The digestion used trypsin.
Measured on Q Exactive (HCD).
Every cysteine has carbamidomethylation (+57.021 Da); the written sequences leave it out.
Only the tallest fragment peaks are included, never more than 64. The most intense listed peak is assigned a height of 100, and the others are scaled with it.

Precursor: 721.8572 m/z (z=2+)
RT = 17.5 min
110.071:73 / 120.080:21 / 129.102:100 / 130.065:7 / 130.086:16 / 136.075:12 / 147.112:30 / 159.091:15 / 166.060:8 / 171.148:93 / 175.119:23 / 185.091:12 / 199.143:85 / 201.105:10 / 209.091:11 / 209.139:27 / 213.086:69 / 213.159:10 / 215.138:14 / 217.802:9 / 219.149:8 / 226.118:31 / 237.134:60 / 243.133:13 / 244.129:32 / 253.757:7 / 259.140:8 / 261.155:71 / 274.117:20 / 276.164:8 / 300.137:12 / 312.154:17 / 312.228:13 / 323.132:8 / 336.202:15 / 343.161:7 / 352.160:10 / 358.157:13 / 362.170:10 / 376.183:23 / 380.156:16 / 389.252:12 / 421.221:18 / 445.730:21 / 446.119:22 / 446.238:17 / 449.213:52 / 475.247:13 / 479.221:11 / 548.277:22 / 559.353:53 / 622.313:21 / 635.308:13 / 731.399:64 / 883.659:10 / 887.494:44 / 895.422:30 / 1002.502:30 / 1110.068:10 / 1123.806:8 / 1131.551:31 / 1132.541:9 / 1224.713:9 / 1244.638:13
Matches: {"PDVHVSWFVDNK": "confident, 99%"}
Modified residues: none
Elemental formula: C67H95N17O19
Monoisotopic mass: 1441.6990 Da
Precursor error: +0.6 ppm
Share of listed intensity explained: 44%
Cleavages seen: 10 of 11
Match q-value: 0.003
Peptide ends: one end was not made by the enzyme
Order not fixed by the main ion series: P1-D2
Interpreted peaks:
  110.071 Imm-H
  120.080 Imm-F
  129.102 y1-18
  130.086 y1-17
  147.112 y1
  159.091 Imm-W
  185.091 a2
  213.086 b2
  244.129 y2-17
  261.155 y2
  312.154 b3
  336.202 int(VHV)
  352.160 int(DVH)
  362.170 int(FVD)
  376.183 y3
  449.213 b4
  475.247 y4
  548.277 b5
  622.313 y5
  635.308 b6
  895.422 y7
  1131.551 y9